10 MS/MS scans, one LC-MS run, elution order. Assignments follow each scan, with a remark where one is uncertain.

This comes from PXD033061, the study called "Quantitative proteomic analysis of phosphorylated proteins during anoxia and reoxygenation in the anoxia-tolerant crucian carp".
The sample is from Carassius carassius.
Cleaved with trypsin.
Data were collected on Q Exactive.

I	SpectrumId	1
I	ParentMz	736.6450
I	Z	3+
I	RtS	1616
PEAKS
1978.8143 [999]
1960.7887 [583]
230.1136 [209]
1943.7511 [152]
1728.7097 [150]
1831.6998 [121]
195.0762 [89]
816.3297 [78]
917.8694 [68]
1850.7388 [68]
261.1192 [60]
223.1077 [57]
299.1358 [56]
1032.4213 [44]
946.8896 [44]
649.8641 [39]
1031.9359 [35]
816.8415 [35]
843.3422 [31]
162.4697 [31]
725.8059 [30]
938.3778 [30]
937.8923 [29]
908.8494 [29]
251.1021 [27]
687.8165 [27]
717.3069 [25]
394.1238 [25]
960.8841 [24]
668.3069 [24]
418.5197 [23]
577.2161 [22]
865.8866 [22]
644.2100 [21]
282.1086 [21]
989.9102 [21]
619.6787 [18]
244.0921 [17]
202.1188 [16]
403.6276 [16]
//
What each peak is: 261.12 y_2 +NQ | 577.22 y_5 +NN[Deamidated]S | 668.31 y_11(2+) | 725.81 y_12(2+) +D | 1728.71 y_14 +YD | 1978.81 y_16 +SY | 989.91 y_16(2+) | 230.11 b_2 +TQ | 244.09 y_2-NH3 | 717.31 y_12-NH3(2+) | 937.89 y_15-NH3(2+) | 1960.79 y_16-H2O | 299.14 b_3-H2O | 202.12 a_2 | 223.11 int. SY-CO | 251.10 int. SY | 394.12 int. YDD
Putative IDs:
- TQSYYDDLKNHHENN[Deamidated]SNQ 30%
- TQSYYDDLKNHHEN[Deamidated]NSNQ 25%
- TQSYYDDLKN[Deamidated]HHENNSNQ 25%
Localization is not certain.

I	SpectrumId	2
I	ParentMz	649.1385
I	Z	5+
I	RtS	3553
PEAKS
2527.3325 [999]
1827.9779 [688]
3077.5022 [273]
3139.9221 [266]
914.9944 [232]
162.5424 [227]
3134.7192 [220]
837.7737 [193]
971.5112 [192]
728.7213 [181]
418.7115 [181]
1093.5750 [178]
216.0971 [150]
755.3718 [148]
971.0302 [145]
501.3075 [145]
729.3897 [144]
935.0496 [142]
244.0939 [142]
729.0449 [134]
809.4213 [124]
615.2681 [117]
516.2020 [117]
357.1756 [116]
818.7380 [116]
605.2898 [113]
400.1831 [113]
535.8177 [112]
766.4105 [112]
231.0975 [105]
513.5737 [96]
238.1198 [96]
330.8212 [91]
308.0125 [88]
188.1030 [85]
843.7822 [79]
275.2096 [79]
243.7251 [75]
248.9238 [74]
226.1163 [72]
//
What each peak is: 275.21 y_2 +KK | 501.31 y_4 +PE | 1827.98 y_16 | 971.03 y_17(2+) +I | 728.72 y_19(3+) +NE | 766.41 y_20(3+) +L | 809.42 y_21(3+) +E | 2527.33 y_22 +T | 216.10 b_2 +NT | 516.20 b_5 +DGQ | 615.27 b_6 +V | 3077.50 b_28-NH3 | 188.10 a_2 | 231.10 int. TE | 244.09 int. NE | 357.18 int. ELN | 400.18 int. DGQV
Putative IDs:
- NTDGQVVTELNEITTNDKPKAEDVKPEKK as its M+1 isotope 90%
Share of listed intensity explained: 53%
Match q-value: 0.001
Protein: Transporter (LOC113068700, A0A6P6MKS2)
Residues: 8-36

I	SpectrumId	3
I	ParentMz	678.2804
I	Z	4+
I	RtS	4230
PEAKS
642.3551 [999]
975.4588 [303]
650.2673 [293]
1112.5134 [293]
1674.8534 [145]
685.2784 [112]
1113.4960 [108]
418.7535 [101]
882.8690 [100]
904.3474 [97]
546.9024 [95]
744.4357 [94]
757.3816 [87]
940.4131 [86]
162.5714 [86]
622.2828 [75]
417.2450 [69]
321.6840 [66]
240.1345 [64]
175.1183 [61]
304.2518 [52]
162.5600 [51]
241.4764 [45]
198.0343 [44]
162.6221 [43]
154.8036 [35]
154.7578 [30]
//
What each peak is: 175.12 y_1 +R | 417.25 y_3 +LE | 642.36 y_5 +PQ | 321.68 y_5(2+) | 757.38 y_6 +D | 975.46 y_8 +SM | 1112.51 y_9 +H | 622.28 y_10(2+) +M | 882.87 y_15(2+) | 240.13 b_2-H2O | 685.28 b_7-H2O
Putative IDs:
- EKSDAGDENGSDN[Deamidated]FMHSMDPQLER 55%
- EKSDAGDEN[Deamidated]GSDNFMHSMDPQLER 35%
Protein: dynamin GTPase (dnm1a, A0A6P6MTJ5)
Residues: 636-659

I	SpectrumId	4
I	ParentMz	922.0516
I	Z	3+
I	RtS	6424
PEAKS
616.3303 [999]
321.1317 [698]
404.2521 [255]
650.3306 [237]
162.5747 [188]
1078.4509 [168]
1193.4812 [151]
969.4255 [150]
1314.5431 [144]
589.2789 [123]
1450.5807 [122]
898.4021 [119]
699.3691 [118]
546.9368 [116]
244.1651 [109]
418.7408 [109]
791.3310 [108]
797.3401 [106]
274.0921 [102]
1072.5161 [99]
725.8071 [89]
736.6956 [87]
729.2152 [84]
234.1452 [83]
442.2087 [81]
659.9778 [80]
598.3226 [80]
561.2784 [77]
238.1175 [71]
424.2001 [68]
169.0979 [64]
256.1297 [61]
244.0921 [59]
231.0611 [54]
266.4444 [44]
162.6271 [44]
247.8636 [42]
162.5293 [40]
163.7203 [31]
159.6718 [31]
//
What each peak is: 234.15 y_2 +SK | 404.25 y_4 +GI | 616.33 y_6 +PD | 797.34 y_7 +T[Phospho] | 898.40 y_8 +T | 969.43 y_9 +A | 1314.54 y_13 | 169.10 b_2 +PA | 256.13 b_3 +S | 442.21 b_4 +W | 589.28 b_5 +F | 791.33 b_7 +SD | 1078.45 b_10 +TAD | 1193.48 b_11 +D | 1450.58 b_13 +QE | 598.32 y_6-H2O | 699.37 y_7-H3PO4 | 1072.52 y_11-H3PO4 | 238.12 b_3-H2O | 424.20 b_4-H2O | 231.06 int. DD | 244.09 int. DQ
Putative IDs:
- PASWFSDTADDQESGSNATT[Phospho]PDGISK 90%
Precursor mass error: +5.2 ppm
Share of listed intensity explained: 60%
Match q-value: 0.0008
Protein: Uncharacterized protein C7orf57-like (LOC113050809, A0A6P6KCD5)
Residues: 90-115

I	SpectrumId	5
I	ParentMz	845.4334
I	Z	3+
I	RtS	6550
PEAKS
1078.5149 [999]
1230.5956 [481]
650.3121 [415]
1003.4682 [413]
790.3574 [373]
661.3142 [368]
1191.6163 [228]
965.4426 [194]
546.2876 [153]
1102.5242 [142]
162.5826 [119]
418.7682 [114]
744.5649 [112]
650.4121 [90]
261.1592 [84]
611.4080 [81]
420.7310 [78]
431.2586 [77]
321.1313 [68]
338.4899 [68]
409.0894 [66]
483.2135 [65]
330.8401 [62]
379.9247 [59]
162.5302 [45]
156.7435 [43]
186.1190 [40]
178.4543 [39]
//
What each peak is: 431.26 y_4 | 546.29 y_5 +D | 661.31 y_6 +N[Deamidated] | 790.36 y_7 +E | 1003.47 y_9 +NV | 1230.60 y_12 +GAV | 965.44 b_9 | 1191.62 b_11 +LL
Putative IDs:
- GHLDNISNNLLIGAVNVEN[Deamidated]DAVNK 90%
Precursor mass error: +0.4 ppm
Share of listed intensity explained: 45%
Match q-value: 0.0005
Protein: Aconitate hydratase, mitochondrial (aco2, A0A6P6QGZ8)
Residues: 610-633

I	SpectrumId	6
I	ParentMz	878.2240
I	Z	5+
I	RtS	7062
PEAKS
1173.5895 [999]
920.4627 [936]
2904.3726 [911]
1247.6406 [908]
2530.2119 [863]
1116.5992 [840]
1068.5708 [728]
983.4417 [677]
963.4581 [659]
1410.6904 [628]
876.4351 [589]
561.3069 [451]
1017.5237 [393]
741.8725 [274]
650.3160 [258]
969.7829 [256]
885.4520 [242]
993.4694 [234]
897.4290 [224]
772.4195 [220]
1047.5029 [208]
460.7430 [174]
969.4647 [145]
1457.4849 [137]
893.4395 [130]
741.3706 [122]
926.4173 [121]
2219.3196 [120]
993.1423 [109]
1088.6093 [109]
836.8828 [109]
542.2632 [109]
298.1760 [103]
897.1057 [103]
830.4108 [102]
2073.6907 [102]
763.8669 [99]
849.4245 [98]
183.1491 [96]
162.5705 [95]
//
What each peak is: 1068.57 y_10 | 897.11 y_25(3+) | 920.46 b_7 | 460.74 b_7(2+) | 1017.52 b_8 +P | 1116.60 b_9 +V | 1247.64 b_10 +M | 1410.69 b_11 +Y | 741.37 b_12(2+) +A | 849.42 b_14(2+) +SE | 741.87 b_12(2+)+i
Putative IDs:
- TRPHWLEPVMYASESAPERTS[Phospho]PSEGLSLEPHSMLSVAVK as its M+1 isotope 25%
- TRPHWLEPVMYASES[Phospho]APERTSPSEGLSLEPHSMLSVAVK as its M+1 isotope 10%
- TRPHWLEPVMYASESAPERTSPSEGLS[Phospho]LEPHSMLSVAVK as its M+1 isotope 5%
- TRPHWLEPVMYASESAPERTSPS[Phospho]EGLSLEPHSMLSVAVK as its M+1 isotope 5%
Localization is not certain.

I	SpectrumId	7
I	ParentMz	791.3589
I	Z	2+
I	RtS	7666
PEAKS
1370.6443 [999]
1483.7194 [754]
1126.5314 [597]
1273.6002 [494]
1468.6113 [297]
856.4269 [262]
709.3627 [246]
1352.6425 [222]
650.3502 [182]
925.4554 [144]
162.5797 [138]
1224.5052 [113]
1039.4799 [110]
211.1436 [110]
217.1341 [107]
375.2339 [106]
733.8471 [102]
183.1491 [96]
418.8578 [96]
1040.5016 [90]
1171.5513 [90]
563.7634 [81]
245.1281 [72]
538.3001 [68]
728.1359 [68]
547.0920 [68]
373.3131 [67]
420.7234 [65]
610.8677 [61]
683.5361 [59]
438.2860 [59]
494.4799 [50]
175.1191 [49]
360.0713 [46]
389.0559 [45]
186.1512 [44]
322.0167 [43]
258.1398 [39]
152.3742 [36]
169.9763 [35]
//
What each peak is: 175.12 y_1 +R | 375.23 y_3 +SI | 538.30 y_4 +Y | 709.36 y_6 +GN | 856.43 y_7 +F | 1224.51 y_10 +SNS[Phospho] | 1468.61 y_12 +PF | 211.14 b_2 +LP | 925.46 y_8-H3PO4 | 1126.53 y_10-H3PO4 | 563.76 y_10-H3PO4(2+) | 1273.60 y_11-H3PO4 | 1370.64 y_12-H3PO4 | 183.15 a_2 | 217.13 int. PF-CO | 245.13 int. PF
Putative IDs:
- LPFSNS[Phospho]FGNYSIR 99%
Precursor mass error: +0.5 ppm
Share of listed intensity explained: 60%
Protein: Tumor protein D54-like isoform X2 (LOC113041168, A0A6P6J4Y1)
Residues: 159-171

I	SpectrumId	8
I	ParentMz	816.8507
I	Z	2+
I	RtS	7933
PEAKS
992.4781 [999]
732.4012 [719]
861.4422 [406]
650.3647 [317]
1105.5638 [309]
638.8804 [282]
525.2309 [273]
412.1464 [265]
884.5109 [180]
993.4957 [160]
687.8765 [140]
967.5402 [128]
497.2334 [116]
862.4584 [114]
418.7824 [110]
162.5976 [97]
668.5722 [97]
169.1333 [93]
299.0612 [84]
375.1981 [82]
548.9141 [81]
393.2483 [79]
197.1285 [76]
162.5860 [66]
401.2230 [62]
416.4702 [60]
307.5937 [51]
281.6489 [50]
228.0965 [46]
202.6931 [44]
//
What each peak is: 375.20 y_3 +AER | 732.40 y_6 +PFI | 861.44 y_7 +E | 992.48 y_8 +M | 1105.56 y_9 +I | 228.10 b_3-H3PO4
Putative IDs:
- S[Phospho]SASDIMEPFIAER 35%
- SS[Phospho]ASDIMEPFIAER 35%
- SSAS[Phospho]DIMEPFIAER 20%
Localization is not certain.

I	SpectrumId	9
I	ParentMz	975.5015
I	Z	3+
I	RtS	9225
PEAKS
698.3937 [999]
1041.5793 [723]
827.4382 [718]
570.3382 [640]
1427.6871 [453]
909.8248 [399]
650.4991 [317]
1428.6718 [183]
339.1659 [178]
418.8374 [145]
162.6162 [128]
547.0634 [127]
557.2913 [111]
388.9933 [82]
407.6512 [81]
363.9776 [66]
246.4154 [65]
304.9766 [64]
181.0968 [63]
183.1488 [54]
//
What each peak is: 570.34 y_5 | 698.39 y_7 +GA | 827.44 y_8 +E | 1041.58 y_10 +TI | 1427.69 b_12 | 557.29 int. PTASVT
Putative IDs:
- LDLWNLNNDTEVPTASVTIEGAPALNR as its M+1 isotope 55%

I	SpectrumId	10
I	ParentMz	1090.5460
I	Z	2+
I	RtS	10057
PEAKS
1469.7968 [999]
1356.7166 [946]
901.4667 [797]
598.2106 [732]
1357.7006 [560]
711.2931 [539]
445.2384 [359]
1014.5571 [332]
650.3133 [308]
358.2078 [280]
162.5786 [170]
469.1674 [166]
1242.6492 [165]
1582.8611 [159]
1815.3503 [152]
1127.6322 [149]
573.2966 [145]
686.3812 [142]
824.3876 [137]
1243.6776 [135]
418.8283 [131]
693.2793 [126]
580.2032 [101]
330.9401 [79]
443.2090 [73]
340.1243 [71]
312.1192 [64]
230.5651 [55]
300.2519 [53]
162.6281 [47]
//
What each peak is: 358.21 y_3 +PNK | 445.24 y_4 +S | 573.30 y_5 +Q | 686.38 y_6 +I | 901.47 y_8 +SQ | 1014.56 y_9 +L | 1127.63 y_10 +L | 1242.65 y_11 +D | 1357.70 y_12 +N[Deamidated] | 443.21 int. AEEL
Putative IDs:
- EHAEELIN[Deamidated]DLLSQIQSPNK as its M+1 isotope 75%
- EHAEELINDLLSQIQSPNK as its M+2 isotope 15%
A deamidated peptide is hard to tell from a heavier isotope of the unmodified one.
Protein: Transketolase (LOC113094719, A0A6P6P4Q0)
Residues: 267-285